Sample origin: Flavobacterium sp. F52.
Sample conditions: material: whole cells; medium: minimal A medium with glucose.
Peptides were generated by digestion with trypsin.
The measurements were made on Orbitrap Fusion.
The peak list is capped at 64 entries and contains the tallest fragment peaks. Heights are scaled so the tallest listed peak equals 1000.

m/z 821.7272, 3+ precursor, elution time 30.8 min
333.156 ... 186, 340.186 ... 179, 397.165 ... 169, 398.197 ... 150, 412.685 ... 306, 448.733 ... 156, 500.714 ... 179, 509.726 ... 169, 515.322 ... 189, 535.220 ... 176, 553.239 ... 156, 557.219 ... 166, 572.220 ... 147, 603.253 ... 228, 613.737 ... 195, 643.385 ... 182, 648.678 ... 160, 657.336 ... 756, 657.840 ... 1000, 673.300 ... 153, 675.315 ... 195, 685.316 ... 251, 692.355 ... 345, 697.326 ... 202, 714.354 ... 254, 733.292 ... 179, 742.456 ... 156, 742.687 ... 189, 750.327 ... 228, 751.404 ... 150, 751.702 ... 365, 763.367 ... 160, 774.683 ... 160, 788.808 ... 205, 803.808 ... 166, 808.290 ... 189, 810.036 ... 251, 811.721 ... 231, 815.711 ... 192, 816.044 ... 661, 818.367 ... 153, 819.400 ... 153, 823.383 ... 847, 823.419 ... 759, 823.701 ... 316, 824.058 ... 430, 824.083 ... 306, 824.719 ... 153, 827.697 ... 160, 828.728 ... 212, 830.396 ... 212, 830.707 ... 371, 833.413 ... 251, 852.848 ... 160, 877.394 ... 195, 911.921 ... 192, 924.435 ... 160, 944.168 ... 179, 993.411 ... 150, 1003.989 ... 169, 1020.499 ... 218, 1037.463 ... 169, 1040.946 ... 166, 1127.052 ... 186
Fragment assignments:
* 515.322 = y5
* 643.385 = y6 +Q
* 742.456 = y7 +V
* 657.336 = y12^2
* 714.354 = y13^2 +N
* 603.253 = b5
* 750.327 = b6 +F
* 733.292 = b6-NH3
* 815.711 = p-H2O^3
* 816.044 = p-NH3^3
* 657.840 = y12^2 iso1
Peptide call: QQM[+15.9949]AQFGQTNPTDEEVQGIVAR [0.90]
Molecular formula: C102H163N31O38S
Error: +4.1 ppm
Intensity explained: 25%
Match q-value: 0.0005
Neutral mass: 2462.160 Da
Residues the ladder does not order: Q1-Q5, G7-T9, P11-E15, G18-R22